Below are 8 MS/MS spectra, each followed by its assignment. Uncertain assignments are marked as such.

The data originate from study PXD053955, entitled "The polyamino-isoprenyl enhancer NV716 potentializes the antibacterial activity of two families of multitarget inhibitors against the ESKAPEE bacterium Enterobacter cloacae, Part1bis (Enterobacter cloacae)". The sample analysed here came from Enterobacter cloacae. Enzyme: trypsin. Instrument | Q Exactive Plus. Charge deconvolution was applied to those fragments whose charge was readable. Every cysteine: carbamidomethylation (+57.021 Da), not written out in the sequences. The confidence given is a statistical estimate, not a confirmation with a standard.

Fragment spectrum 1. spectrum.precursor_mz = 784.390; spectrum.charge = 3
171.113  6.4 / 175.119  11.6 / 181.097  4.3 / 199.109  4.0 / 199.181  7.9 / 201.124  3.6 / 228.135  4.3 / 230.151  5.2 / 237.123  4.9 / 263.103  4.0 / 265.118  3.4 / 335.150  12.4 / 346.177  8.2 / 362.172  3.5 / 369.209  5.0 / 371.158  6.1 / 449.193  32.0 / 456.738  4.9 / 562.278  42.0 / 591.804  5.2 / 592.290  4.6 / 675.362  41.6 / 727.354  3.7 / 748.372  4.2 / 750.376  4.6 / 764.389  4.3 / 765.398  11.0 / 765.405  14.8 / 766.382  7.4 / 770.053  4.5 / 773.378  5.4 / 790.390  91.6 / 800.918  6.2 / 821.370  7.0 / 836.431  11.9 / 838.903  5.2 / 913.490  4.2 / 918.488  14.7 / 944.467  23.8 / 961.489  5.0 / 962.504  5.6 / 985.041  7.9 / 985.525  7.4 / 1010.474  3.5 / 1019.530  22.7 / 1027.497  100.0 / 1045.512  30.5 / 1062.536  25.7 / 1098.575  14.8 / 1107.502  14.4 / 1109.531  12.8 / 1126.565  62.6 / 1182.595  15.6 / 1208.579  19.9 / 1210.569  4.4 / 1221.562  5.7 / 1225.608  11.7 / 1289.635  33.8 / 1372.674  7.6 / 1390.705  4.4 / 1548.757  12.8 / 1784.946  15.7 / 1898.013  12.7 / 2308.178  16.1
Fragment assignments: 175.119 y(1) | 228.135 LN internal | 230.151 b(2) | 237.123 YT-CO internal | 263.103 FD internal | 265.118 YT internal | 335.150 y(2) | 362.172 VFD internal | 449.193 y(3) | 456.738 b(8)^2 | 562.278 y(4) | 592.290 b(5)-NH3 | 675.362 y(5) | 748.372 b(7)-NH3 | 765.398 b(7) | 790.390 y(6) | 838.903 b(14)^2 | 944.467 y(7)-NH3 | 961.489 y(7) | 1010.474 b(9)-NH3 | 1027.497 b(9) | 1045.512 y(8)-NH3 | 1062.536 y(8) | 1098.575 a(10) | 1109.531 b(10)-NH3 | 1126.565 b(10) | 1208.579 y(9)-NH3 | 1225.608 y(9) | 1289.635 b(11) | 1372.674 b(12)-H2O
Peptide call: KTHNQGVFDVYTK(carb)DILNCR 0.90

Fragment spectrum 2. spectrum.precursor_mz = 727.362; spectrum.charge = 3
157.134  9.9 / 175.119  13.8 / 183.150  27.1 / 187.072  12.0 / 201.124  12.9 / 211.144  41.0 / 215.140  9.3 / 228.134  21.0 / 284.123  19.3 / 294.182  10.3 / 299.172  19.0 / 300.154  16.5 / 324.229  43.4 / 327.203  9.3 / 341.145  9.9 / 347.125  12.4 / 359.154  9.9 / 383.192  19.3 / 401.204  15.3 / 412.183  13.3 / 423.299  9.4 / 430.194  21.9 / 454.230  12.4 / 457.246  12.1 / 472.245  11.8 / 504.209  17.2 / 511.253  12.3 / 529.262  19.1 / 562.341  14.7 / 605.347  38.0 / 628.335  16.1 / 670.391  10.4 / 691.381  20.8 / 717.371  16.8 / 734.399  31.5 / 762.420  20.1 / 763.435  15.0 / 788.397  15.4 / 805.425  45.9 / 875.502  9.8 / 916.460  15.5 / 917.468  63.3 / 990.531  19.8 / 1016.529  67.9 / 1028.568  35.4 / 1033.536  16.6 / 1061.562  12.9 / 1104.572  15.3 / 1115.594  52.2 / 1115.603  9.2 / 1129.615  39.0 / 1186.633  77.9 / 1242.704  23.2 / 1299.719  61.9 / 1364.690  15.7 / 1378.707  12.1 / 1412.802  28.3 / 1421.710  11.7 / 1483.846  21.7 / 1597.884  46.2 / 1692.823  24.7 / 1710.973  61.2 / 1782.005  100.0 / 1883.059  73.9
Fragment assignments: no ion series assigned
Peptide call: unassigned

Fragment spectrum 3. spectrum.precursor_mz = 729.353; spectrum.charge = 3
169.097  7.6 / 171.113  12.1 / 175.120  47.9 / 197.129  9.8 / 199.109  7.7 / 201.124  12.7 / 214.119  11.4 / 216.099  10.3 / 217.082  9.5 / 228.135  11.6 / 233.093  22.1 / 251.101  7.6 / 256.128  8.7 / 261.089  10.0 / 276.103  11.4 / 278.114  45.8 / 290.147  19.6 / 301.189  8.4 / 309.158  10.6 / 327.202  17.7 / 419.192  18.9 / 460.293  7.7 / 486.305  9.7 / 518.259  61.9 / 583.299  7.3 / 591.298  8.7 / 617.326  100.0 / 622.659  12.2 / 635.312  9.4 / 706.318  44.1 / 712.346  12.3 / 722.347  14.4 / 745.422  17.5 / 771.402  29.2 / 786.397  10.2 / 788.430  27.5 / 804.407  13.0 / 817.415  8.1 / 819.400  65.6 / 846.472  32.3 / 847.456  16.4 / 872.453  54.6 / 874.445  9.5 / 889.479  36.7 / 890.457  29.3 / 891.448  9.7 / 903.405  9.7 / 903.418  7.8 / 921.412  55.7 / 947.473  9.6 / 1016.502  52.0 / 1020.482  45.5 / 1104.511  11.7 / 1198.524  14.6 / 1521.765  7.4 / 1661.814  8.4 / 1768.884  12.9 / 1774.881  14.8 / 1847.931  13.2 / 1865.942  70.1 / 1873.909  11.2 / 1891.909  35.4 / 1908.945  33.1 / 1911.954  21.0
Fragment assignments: 175.120 y(1) | 261.089 b(2)-NH3 | 278.114 b(2) | 290.147 y(2) | 309.158 NPP internal | 419.192 y(3) | 518.259 y(4) | 617.326 y(5) | 771.402 y(6)-NH3 | 788.430 y(6) | 872.453 y(7)-NH3 | 889.479 y(7) | 1198.524 b(12) | 1891.909 y(18)-NH3 | 1908.945 y(18)
Peptide call: YNPPNGGPADTNVTK(carb)VVEDR 0.40

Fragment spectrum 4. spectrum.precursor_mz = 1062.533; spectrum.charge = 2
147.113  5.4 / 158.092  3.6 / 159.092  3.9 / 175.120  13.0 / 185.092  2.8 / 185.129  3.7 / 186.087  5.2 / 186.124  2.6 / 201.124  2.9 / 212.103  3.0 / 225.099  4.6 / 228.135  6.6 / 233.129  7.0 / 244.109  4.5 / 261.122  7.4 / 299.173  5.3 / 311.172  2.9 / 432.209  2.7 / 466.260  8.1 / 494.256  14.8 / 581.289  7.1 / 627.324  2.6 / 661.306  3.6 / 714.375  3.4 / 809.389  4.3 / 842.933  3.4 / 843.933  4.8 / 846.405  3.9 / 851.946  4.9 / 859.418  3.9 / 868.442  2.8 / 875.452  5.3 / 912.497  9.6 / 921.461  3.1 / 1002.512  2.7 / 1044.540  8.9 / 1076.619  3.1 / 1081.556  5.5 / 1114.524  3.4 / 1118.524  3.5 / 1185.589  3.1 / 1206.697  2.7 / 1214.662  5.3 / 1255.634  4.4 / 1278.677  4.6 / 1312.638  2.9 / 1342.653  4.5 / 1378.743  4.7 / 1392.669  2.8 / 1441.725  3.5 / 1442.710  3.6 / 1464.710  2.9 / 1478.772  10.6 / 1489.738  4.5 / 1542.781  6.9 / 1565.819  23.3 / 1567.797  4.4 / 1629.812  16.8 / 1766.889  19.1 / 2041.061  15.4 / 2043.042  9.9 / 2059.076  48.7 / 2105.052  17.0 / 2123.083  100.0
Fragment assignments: 158.092 y(1)-NH3 | 159.092 Imm-W | 175.120 y(1) | 244.109 b(2) | 466.260 a(4) | 494.256 b(4) | 581.289 b(5) | 1076.619 y(9) | 1278.677 y(11) | 1441.725 y(12) | 1542.781 y(13) | 1565.819 y(14)-CH4SO | 1629.812 y(14) | 1766.889 y(15) | 2123.083 parent
Peptide call: WGIHSTYSDNLLM(ox)LTLSR at M+1 0.90

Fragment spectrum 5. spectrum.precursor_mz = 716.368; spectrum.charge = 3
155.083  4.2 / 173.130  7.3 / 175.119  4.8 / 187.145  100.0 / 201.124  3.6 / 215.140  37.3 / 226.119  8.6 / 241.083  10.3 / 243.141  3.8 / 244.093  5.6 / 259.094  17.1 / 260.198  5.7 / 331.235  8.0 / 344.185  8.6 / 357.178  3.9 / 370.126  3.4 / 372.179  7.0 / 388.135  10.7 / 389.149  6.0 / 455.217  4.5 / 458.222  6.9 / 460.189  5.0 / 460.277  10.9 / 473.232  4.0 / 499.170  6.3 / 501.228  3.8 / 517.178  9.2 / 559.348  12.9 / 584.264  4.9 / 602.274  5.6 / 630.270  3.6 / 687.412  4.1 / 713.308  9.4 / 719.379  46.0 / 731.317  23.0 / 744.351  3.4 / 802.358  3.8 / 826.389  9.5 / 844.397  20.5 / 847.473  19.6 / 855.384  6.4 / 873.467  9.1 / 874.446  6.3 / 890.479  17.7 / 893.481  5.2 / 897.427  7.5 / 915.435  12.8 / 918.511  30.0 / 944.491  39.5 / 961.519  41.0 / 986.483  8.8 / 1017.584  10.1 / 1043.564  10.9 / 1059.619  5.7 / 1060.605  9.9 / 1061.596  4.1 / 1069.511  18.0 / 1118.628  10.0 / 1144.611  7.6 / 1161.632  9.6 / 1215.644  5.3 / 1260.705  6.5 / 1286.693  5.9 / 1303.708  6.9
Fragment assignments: 173.130 TV-CO internal | 187.145 a(2) | 201.124 TV internal | 215.140 b(2) | 241.083 EE-H2O internal | 259.094 EE internal | 260.198 y(2) | 331.235 y(3) | 344.185 b(3) | 370.126 EEE-H2O internal | 372.179 LEE internal | 388.135 EEE internal | 389.149 CVE internal | 455.217 b(4)-H2O | 460.189 CVEA internal | 460.277 y(4) | 517.178 EEEE internal | 559.348 y(5) | 584.264 b(5)-H2O | 602.274 b(5) | 713.308 b(6)-H2O | 719.379 y(6) | 731.317 b(6) | 826.389 b(7)-H2O | 844.397 b(7) | 890.479 y(7) | 897.427 b(8)-H2O | 915.435 b(8) | 944.491 y(8)-NH3 | 961.519 y(8) | 1043.564 y(9)-NH3 | 1069.511 b(10)-H2O | 1144.611 y(10)-NH3 | 1161.632 y(10) | 1215.644 y(11)-NH3 | 1286.693 y(12)-NH3 | 1303.708 y(12)
Peptide call: TLEEEEIAATVAK(carb)CVEALK 0.90

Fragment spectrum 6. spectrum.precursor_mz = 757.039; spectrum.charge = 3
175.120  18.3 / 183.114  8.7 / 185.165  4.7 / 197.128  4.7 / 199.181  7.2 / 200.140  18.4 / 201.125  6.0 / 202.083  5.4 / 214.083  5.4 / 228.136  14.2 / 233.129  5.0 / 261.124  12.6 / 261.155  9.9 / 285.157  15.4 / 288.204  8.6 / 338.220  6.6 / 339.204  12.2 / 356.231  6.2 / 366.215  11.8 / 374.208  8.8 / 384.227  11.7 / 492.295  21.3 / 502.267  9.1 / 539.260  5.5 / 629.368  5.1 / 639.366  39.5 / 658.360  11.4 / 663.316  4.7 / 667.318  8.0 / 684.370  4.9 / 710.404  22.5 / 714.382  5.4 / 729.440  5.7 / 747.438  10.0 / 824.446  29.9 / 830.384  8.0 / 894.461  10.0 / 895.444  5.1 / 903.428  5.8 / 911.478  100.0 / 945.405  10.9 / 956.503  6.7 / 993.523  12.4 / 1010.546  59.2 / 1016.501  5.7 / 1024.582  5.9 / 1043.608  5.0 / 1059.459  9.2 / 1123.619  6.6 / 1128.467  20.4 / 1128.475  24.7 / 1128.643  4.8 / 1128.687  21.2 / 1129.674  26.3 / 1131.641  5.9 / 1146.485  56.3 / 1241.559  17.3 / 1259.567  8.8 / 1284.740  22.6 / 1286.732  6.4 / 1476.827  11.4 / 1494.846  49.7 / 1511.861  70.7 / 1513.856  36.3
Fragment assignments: 175.120 y(1) | 183.114 SL-H2O internal | 201.125 SL internal | 202.083 NS internal | 214.083 b(2)-H2O | 288.204 y(2) | 492.295 y(4) | 539.260 b(5) | 639.366 y(5) | 667.318 b(6) | 710.404 y(6) | 824.446 y(7) | 830.384 b(7) | 911.478 y(8) | 945.405 b(8) | 993.523 y(9)-NH3 | 1010.546 y(9) | 1059.459 b(9) | 1128.467 b(10)-H2O | 1146.485 b(10) | 1241.559 b(11)-H2O | 1259.567 b(11)
Peptide call: (carb)-STLGHQYDNSLVSNAFGFLR 0.75

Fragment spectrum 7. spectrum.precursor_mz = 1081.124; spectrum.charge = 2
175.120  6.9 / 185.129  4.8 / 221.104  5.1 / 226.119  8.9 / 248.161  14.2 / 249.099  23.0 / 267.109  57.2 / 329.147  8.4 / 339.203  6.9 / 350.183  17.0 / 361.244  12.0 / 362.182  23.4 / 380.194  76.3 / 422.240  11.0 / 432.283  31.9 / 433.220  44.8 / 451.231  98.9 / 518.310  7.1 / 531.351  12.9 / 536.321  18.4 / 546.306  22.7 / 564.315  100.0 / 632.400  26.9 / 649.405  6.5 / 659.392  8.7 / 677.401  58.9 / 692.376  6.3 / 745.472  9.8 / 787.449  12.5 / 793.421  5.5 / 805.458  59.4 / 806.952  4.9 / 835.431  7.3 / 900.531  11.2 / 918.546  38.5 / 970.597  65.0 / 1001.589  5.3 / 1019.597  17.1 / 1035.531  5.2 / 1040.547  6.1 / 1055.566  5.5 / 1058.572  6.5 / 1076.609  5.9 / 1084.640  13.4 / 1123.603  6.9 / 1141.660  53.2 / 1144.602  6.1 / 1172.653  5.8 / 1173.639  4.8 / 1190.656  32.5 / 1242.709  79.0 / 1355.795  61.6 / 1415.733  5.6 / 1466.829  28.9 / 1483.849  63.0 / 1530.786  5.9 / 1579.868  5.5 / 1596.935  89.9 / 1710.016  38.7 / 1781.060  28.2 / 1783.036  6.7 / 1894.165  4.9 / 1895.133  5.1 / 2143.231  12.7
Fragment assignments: 185.129 LA internal | 226.119 PQ internal | 248.161 y(2) | 249.099 b(2)-H2O | 267.109 b(2) | 339.203 PQL internal | 361.244 y(3) | 362.182 b(3)-H2O | 380.194 b(3) | 432.283 y(4) | 433.220 b(4)-H2O | 451.231 b(4) | 531.351 y(5) | 536.321 a(5) | 546.306 b(5)-H2O | 564.315 b(5) | 632.400 y(6) | 649.405 a(6) | 659.392 b(6)-H2O | 677.401 b(6) | 787.449 b(7)-H2O | 805.458 b(7) | 900.531 b(8)-H2O | 918.546 b(8) | 970.597 y(9) | 1001.589 b(9)-H2O | 1019.597 b(9) | 1076.609 b(10) | 1084.640 y(10) | 1141.660 y(11) | 1172.653 b(11)-H2O | 1173.639 b(11)-NH3 | 1190.656 b(11) | 1242.709 y(12) | 1355.795 y(13) | 1466.829 y(14)-NH3 | 1483.849 y(14) | 1596.935 y(15) | 1710.016 y(16) | 1781.060 y(17)
Peptide call: EHLAILQLTGNPQLTVALTK at M+1 0.99

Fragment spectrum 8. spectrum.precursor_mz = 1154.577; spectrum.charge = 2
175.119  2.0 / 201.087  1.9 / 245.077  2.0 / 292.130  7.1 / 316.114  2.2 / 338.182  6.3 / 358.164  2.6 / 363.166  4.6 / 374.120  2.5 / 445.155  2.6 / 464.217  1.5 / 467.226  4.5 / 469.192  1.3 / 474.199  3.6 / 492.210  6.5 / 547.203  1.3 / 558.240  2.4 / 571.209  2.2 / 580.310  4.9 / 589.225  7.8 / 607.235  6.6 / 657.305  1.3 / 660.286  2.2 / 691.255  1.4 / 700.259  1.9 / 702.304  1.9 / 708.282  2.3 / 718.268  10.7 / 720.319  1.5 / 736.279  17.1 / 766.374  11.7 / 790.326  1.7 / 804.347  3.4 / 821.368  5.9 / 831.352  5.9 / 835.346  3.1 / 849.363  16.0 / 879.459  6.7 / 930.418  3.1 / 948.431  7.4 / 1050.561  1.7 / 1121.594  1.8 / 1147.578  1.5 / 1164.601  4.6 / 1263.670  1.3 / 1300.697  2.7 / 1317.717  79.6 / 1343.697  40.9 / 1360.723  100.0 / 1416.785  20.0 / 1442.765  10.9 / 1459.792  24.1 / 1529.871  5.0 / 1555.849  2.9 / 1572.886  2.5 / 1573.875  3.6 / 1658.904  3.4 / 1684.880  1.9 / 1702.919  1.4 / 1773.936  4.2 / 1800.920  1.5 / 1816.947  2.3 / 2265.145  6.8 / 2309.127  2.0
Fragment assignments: 175.119 y(1) | 201.087 AE internal | 245.077 ED internal | 292.130 b(3) | 316.114 AED internal | 338.182 y(2) | 358.164 DEI internal | 363.166 b(4) | 374.120 EDE internal | 445.155 AEDE internal | 464.217 a(5) | 467.226 y(3) | 474.199 b(5)-H2O | 492.210 b(5) | 580.310 y(4) | 589.225 b(6)-H2O | 607.235 b(6) | 708.282 a(7) | 718.268 b(7)-H2O | 736.279 b(7) | 766.374 y(6) | 821.368 a(8) | 831.352 b(8)-H2O | 849.363 b(8) | 879.459 y(7) | 930.418 b(9)-H2O | 948.431 b(9) | 1050.561 y(8) | 1147.578 y(9)-NH3 | 1164.601 y(9) | 1263.670 y(10) | 1343.697 y(11)-NH3 | 1360.723 y(11) | 1442.765 y(12)-NH3 | 1459.792 y(12) | 1555.849 y(13)-NH3 | 1572.886 y(13) | 1684.880 y(14)-NH3 | 1816.947 y(15)
Peptide call: SGFAEDEIVPVNK(carb)LGEIEYR 0.90